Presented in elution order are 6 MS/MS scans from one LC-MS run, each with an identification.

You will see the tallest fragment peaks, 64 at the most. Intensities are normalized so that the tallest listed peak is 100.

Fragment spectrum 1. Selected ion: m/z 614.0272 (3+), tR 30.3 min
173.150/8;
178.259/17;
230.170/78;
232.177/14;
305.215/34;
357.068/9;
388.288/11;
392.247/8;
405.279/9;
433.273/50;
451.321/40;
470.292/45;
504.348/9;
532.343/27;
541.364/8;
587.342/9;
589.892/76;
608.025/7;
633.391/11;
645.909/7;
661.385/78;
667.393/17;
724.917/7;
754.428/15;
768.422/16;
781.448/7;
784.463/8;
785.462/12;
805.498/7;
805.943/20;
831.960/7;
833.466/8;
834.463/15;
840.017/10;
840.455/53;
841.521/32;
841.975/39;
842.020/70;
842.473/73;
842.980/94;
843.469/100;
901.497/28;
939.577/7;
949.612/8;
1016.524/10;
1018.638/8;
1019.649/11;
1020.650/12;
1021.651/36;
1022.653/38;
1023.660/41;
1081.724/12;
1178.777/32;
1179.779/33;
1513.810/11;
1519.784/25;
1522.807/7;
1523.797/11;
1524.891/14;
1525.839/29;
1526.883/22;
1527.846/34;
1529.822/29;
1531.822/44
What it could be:
1) [TMTpro]-SK[TMTpro]DFSSEK[TMTpro]	90%
Modified residues: a TMTpro tag on the N-terminus, a TMTpro tag on K2 and a TMTpro tag on K8
Elemental formula: C63[13C]21H137N13[15N]6O25
Precursor error: +2.1 ppm
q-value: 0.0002
From protein: Monocarboxylate transporter 1 (Slc16a1, P53986)
Measured neutral mass: 1839.060 Da
Matched peaks:
173.150/8 [n/a];
178.259/17 [n/a];
230.170/78 [n/a];
232.177/14 [n/a];
305.215/34 [tag ion];
357.068/9 [n/a];
388.288/11 [n/a];
392.247/8 [b1];
405.279/9 [n/a];
433.273/50 [n/a];
451.321/40 [y1];
470.292/45 [b3²⁺];
504.348/9 [n/a];
532.343/27 [n/a];
541.364/8 [n/a];
587.342/9 [b5²⁺];
589.892/76 [n/a];
608.025/7 [precursor-H2O³⁺];
633.391/11 [n/a];
645.909/7 [n/a];
661.385/78 [n/a];
667.393/17 [y3];
724.917/7 [y7²⁺];
754.428/15 [y4];
768.422/16 [n/a];
781.448/7 [n/a];
784.463/8 [n/a];
785.462/12 [n/a];
805.498/7 [n/a];
805.943/20 [n/a];
831.960/7 [n/a];
833.466/8 [n/a];
834.463/15 [n/a];
840.017/10 [n/a];
840.455/53 [n/a];
841.521/32 [n/a];
841.975/39 [n/a];
842.020/70 [n/a];
842.473/73 [n/a];
842.980/94 [n/a];
843.469/100 [n/a];
901.497/28 [y5];
939.577/7 [b3];
949.612/8 [n/a];
1016.524/10 [y6];
1018.638/8 [n/a];
1019.649/11 [n/a];
1020.650/12 [n/a];
1021.651/36 [n/a];
1022.653/38 [n/a];
1023.660/41 [n/a];
1081.724/12 [n/a];
1178.777/32 [n/a];
1179.779/33 [n/a];
1513.810/11 [n/a];
1519.784/25 [n/a];
1522.807/7 [n/a];
1523.797/11 [n/a];
1524.891/14 [n/a];
1525.839/29 [n/a];
1526.883/22 [n/a];
1527.846/34 [n/a];
1529.822/29 [n/a];
1531.822/44 [n/a]

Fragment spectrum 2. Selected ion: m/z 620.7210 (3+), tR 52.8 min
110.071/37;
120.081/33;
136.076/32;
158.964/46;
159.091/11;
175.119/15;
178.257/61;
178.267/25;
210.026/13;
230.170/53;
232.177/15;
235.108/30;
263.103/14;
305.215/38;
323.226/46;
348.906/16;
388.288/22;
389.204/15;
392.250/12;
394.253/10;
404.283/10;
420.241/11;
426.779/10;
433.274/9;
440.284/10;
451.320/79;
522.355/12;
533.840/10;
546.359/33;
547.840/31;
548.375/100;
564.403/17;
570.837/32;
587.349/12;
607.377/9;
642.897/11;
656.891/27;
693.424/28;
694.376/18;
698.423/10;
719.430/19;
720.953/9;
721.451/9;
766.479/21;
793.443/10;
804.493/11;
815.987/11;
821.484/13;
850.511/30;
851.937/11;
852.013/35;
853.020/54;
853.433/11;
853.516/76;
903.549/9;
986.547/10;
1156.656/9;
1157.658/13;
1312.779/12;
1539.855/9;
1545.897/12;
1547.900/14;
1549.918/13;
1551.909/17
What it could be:
1) [TMTpro]-DK[TMTpro]LEFAPK[TMTpro]	99%
Modified residues: a TMTpro tag on the N-terminus, a TMTpro tag on K2 and a TMTpro tag on K8
Elemental formula: C68[13C]21H145N13[15N]6O22
Precursor error: +3.9 ppm
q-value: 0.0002
From protein: Small integral membrane protein 12 (Smim12, Q78RX3)
Measured neutral mass: 1859.141 Da
Matched peaks:
110.071/37 [n/a];
120.081/33 [imm(F)];
136.076/32 [n/a];
158.964/46 [n/a];
159.091/11 [n/a];
175.119/15 [n/a];
178.257/61 [n/a];
178.267/25 [n/a];
210.026/13 [n/a];
230.170/53 [n/a];
232.177/15 [n/a];
235.108/30 [n/a];
263.103/14 [n/a];
305.215/38 [tag ion];
323.226/46 [n/a];
348.906/16 [n/a];
388.288/22 [n/a];
389.204/15 [n/a];
392.250/12 [a1];
394.253/10 [n/a];
404.283/10 [n/a];
420.241/11 [b1];
426.779/10 [b2²⁺];
433.274/9 [n/a];
440.284/10 [n/a];
451.320/79 [y1];
522.355/12 [n/a];
533.840/10 [n/a];
546.359/33 [n/a];
547.840/31 [b4²⁺];
548.375/100 [y2];
564.403/17 [n/a];
570.837/32 [n/a];
587.349/12 [n/a];
607.377/9 [n/a];
642.897/11 [n/a];
656.891/27 [b6²⁺];
693.424/28 [n/a];
694.376/18 [n/a];
698.423/10 [n/a];
719.430/19 [n/a];
720.953/9 [y7²⁺];
721.451/9 [y7²⁺ M+1];
766.479/21 [y4];
793.443/10 [n/a];
804.493/11 [n/a];
815.987/11 [n/a];
821.484/13 [n/a];
850.511/30 [n/a];
851.937/11 [n/a];
852.013/35 [n/a];
853.020/54 [n/a];
853.433/11 [n/a];
853.516/76 [n/a];
903.549/9 [n/a];
986.547/10 [n/a];
1156.656/9 [n/a];
1157.658/13 [n/a];
1312.779/12 [b6];
1539.855/9 [n/a];
1545.897/12 [n/a];
1547.900/14 [n/a];
1549.918/13 [n/a];
1551.909/17 [n/a]

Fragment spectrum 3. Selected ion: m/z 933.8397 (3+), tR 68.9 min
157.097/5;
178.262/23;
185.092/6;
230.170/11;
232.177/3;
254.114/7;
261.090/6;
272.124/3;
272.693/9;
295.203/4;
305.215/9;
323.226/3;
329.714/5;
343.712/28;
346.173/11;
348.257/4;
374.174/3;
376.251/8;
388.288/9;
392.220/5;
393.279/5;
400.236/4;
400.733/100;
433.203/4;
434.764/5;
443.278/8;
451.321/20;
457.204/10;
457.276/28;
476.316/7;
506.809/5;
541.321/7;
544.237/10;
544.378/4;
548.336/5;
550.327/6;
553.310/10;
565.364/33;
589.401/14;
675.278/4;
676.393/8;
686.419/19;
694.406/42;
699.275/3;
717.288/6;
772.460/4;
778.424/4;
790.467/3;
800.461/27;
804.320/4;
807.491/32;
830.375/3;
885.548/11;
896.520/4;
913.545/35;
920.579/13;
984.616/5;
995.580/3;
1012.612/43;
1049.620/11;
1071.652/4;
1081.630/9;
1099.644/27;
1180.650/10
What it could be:
1) [TMTpro]-AM[Oxidation]LNNLVSPSSGQMELLENK[TMTpro]	85%
2) [TMTpro]-AMLNNLVSPSSGQM[Oxidation]ELLENK[TMTpro]	5%
These differ only in where the modification sits.
Modified residues: a TMTpro tag on the N-terminus, oxidation on M2 and a TMTpro tag on K20
Elemental formula: C107[13C]14H205N27[15N]4O39S2
Precursor error: +6.0 ppm
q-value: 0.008
From protein: Protein HTATIP2 (Htatip2, Q9Z2G9)
Measured neutral mass: 2798.497 Da
Matched peaks, assuming the first:
157.097/5 [n/a];
178.262/23 [n/a];
185.092/6 [n/a];
230.170/11 [n/a];
232.177/3 [n/a];
254.114/7 [int SPS-H2O];
261.090/6 [n/a];
272.124/3 [int SPS];
272.693/9 [n/a];
295.203/4 [n/a];
305.215/9 [tag ion];
323.226/3 [n/a];
329.714/5 [n/a];
343.712/28 [n/a];
346.173/11 [n/a];
348.257/4 [a1];
374.174/3 [int MEL];
376.251/8 [b1];
388.288/9 [n/a];
392.220/5 [n/a];
393.279/5 [n/a];
400.236/4 [n/a];
400.733/100 [n/a];
433.203/4 [n/a];
434.764/5 [n/a];
443.278/8 [n/a];
451.321/20 [y1];
457.204/10 [int PSSGQ];
457.276/28 [n/a];
476.316/7 [n/a];
506.809/5 [n/a];
541.321/7 [n/a];
544.237/10 [n/a];
544.378/4 [n/a];
548.336/5 [y2-NH3];
550.327/6 [n/a];
553.310/10 [n/a];
565.364/33 [y2];
589.401/14 [n/a];
675.278/4 [n/a];
676.393/8 [y3-H2O];
686.419/19 [b4-CH4SO];
694.406/42 [y3];
699.275/3 [n/a];
717.288/6 [n/a];
772.460/4 [n/a];
778.424/4 [n/a];
790.467/3 [y4-NH3];
800.461/27 [b5-CH4SO];
804.320/4 [n/a];
807.491/32 [y4];
830.375/3 [n/a];
885.548/11 [n/a];
896.520/4 [n/a];
913.545/35 [b6-CH4SO];
920.579/13 [y5];
984.616/5 [n/a];
995.580/3 [n/a];
1012.612/43 [b7-CH4SO];
1049.620/11 [y6];
1071.652/4 [n/a];
1081.630/9 [n/a];
1099.644/27 [b8-CH4SO];
1180.650/10 [y7]

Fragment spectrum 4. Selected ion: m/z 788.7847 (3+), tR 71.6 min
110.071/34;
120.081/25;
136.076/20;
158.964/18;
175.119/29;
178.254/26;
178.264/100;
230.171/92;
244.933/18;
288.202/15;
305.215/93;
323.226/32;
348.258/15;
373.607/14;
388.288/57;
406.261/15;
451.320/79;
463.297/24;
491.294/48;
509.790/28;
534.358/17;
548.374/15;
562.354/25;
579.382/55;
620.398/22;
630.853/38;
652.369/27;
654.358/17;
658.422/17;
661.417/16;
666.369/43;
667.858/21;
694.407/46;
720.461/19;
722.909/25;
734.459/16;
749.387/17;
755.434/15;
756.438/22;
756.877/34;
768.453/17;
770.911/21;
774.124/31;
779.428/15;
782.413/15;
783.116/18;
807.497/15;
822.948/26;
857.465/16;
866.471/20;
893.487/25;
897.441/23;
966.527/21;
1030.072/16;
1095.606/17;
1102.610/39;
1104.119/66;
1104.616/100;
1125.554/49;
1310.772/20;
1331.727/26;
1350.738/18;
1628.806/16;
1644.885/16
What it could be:
1) [TMTpro]-WYQDLDK[TMTpro]IDQK[TMTpro]	99%
Modified residues: a TMTpro tag on the N-terminus, a TMTpro tag on K7 and a TMTpro tag on K11
Elemental formula: C90[13C]21H173N19[15N]6O30
Precursor error: +0.7 ppm
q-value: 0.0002
From protein: Prenylcysteine oxidase 1-like (Pcyox1l, Q8C7K6)
Measured neutral mass: 2363.332 Da
Matched peaks:
110.071/34 [n/a];
120.081/25 [n/a];
136.076/20 [imm(Y)];
158.964/18 [n/a];
175.119/29 [n/a];
178.254/26 [n/a];
178.264/100 [n/a];
230.171/92 [n/a];
244.933/18 [n/a];
288.202/15 [n/a];
305.215/93 [tag ion];
323.226/32 [n/a];
348.258/15 [n/a];
373.607/14 [n/a];
388.288/57 [n/a];
406.261/15 [n/a];
451.320/79 [y1];
463.297/24 [a1];
491.294/48 [b1];
509.790/28 [n/a];
534.358/17 [n/a];
548.374/15 [n/a];
562.354/25 [y2-NH3];
579.382/55 [y2];
620.398/22 [y5²⁺];
630.853/38 [n/a];
652.369/27 [n/a];
654.358/17 [b2];
658.422/17 [n/a];
661.417/16 [int LDK[TMTpro]];
666.369/43 [n/a];
667.858/21 [n/a];
694.407/46 [y3];
720.461/19 [n/a];
722.909/25 [n/a];
734.459/16 [y7²⁺];
749.387/17 [n/a];
755.434/15 [n/a];
756.438/22 [n/a];
756.877/34 [n/a];
768.453/17 [n/a];
770.911/21 [b7-NH3²⁺];
774.124/31 [n/a];
779.428/15 [b7²⁺];
782.413/15 [b3];
783.116/18 [precursor-NH3³⁺];
807.497/15 [y4];
822.948/26 [n/a];
857.465/16 [n/a];
866.471/20 [n/a];
893.487/25 [b9²⁺];
897.441/23 [b4];
966.527/21 [n/a];
1030.072/16 [n/a];
1095.606/17 [n/a];
1102.610/39 [n/a];
1104.119/66 [n/a];
1104.616/100 [n/a];
1125.554/49 [b6];
1310.772/20 [n/a];
1331.727/26 [n/a];
1350.738/18 [n/a];
1628.806/16 [n/a];
1644.885/16 [n/a]

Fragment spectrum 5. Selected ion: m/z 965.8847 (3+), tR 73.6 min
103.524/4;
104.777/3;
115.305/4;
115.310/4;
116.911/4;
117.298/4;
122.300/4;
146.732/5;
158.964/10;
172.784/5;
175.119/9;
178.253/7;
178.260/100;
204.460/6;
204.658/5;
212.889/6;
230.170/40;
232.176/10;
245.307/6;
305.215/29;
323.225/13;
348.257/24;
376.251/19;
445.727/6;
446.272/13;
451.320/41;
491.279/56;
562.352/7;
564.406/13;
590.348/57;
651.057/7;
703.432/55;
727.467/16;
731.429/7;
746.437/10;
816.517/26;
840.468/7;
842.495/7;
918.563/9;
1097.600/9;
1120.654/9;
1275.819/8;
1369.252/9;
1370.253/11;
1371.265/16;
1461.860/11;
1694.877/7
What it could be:
1) [TMTpro]-ADVIITSGGVSMGEK[TMTpro]DYLK[TMTpro]	99%
Modified residues: a TMTpro tag on the N-terminus, a TMTpro tag on K15 and a TMTpro tag on K19
Elemental formula: C110[13C]21H218N24[15N]6O39S
Precursor error: +2.7 ppm
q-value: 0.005
From protein: Gephyrin (Gphn, Q8BUV3)
Measured neutral mass: 2894.632 Da
Matched peaks:
103.524/4 [n/a];
104.777/3 [n/a];
115.305/4 [n/a];
115.310/4 [n/a];
116.911/4 [n/a];
117.298/4 [n/a];
122.300/4 [n/a];
146.732/5 [n/a];
158.964/10 [n/a];
172.784/5 [n/a];
175.119/9 [n/a];
178.253/7 [n/a];
178.260/100 [n/a];
204.460/6 [n/a];
204.658/5 [n/a];
212.889/6 [n/a];
230.170/40 [n/a];
232.176/10 [n/a];
245.307/6 [n/a];
305.215/29 [tag ion];
323.225/13 [n/a];
348.257/24 [a1];
376.251/19 [b1];
445.727/6 [n/a];
446.272/13 [n/a];
451.320/41 [y1];
491.279/56 [b2];
562.352/7 [a3];
564.406/13 [y2];
590.348/57 [b3];
651.057/7 [n/a];
703.432/55 [b4];
727.467/16 [y3];
731.429/7 [n/a];
746.437/10 [n/a];
816.517/26 [b5];
840.468/7 [n/a];
842.495/7 [y4];
918.563/9 [n/a];
1097.600/9 [n/a];
1120.654/9 [n/a];
1275.819/8 [n/a];
1369.252/9 [n/a];
1370.253/11 [n/a];
1371.265/16 [n/a];
1461.860/11 [n/a];
1694.877/7 [n/a]

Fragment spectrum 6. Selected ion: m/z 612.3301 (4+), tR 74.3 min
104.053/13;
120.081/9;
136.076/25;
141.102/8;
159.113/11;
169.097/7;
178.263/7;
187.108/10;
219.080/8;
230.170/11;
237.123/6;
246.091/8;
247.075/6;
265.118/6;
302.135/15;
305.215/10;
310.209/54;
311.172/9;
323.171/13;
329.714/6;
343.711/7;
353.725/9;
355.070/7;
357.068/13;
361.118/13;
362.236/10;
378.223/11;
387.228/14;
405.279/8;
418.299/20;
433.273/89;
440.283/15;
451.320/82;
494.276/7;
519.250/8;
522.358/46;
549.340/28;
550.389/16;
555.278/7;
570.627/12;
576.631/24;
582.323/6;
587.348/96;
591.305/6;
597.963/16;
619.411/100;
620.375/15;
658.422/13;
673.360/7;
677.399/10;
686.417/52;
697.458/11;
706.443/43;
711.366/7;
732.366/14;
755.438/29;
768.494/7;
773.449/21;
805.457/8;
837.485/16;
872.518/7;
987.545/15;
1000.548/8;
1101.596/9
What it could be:
1) [TMTpro]-GAPGVSVDMNITYMSPAK[TMTpro]	99%
Modified residues: a TMTpro tag on the N-terminus and a TMTpro tag on K18
Elemental formula: C95[13C]14H178N22[15N]4O32S2
Precursor error: +0.8 ppm
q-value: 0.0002
From protein: Acyl-coenzyme A thioesterase 13 (Acot13, Q9CQR4)
Measured neutral mass: 2445.291 Da
Matched peaks:
104.053/13 [imm(M)];
120.081/9 [n/a];
136.076/25 [imm(Y)];
141.102/8 [int AP-CO];
159.113/11 [int VS-CO];
169.097/7 [int AP];
178.263/7 [n/a];
187.108/10 [int VS];
219.080/8 [int MS];
230.170/11 [n/a];
237.123/6 [int TY-CO];
246.091/8 [int MN];
247.075/6 [int DM];
265.118/6 [int TY];
302.135/15 [int SVD];
305.215/10 [tag ion];
310.209/54 [y3²⁺];
311.172/9 [n/a];
323.171/13 [n/a];
329.714/6 [n/a];
343.711/7 [n/a];
353.725/9 [y4²⁺];
355.070/7 [n/a];
357.068/13 [n/a];
361.118/13 [int DMN];
362.236/10 [b1];
378.223/11 [n/a];
387.228/14 [n/a];
405.279/8 [a2];
418.299/20 [n/a];
433.273/89 [b2];
440.283/15 [n/a];
451.320/82 [y1];
494.276/7 [n/a];
519.250/8 [n/a];
522.358/46 [y2];
549.340/28 [n/a];
550.389/16 [n/a];
555.278/7 [int PGVSVD];
570.627/12 [n/a];
576.631/24 [n/a];
582.323/6 [n/a];
587.348/96 [b4];
591.305/6 [n/a];
597.963/16 [n/a];
619.411/100 [y3];
620.375/15 [n/a];
658.422/13 [a5];
673.360/7 [n/a];
677.399/10 [n/a];
686.417/52 [b5];
697.458/11 [n/a];
706.443/43 [y4];
711.366/7 [n/a];
732.366/14 [n/a];
755.438/29 [b6-H2O];
768.494/7 [n/a];
773.449/21 [b6];
805.457/8 [n/a];
837.485/16 [y5];
872.518/7 [b7];
987.545/15 [b8];
1000.548/8 [y6];
1101.596/9 [y7]

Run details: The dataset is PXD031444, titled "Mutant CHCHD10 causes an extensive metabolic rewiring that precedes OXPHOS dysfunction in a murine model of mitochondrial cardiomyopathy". The analysed material came from Mus musculus. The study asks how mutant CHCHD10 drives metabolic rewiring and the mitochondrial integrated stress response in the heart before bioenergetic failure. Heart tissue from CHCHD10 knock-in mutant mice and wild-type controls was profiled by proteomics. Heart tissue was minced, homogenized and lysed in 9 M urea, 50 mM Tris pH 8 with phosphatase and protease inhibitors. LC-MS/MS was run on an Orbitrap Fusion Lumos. Experimental condition: material: heart. Enzymatic digestion was performed using trypsin. Fragment spectra were generated by HCD and measured on Orbitrap Fusion Lumos.